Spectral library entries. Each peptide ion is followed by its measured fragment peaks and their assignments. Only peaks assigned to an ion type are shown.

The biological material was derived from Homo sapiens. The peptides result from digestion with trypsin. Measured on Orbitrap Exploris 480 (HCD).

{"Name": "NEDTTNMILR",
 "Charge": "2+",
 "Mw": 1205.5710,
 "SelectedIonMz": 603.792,
 "peak_list": [[175.120,23,"y1"],[199.073,17,"int. DT-18"],[216.098,48,"a2"],[217.081,16,"int. DT"],[226.082,22,"b2-18"],[244.094,39,"b2"],[288.204,21,"y2"],[532.328,19,"y4"],[646.373,44,"y5"],[747.424,45,"y6"],[848.460,61,"y7"],[963.493,100,"y8"]]}
Conf.: 0.99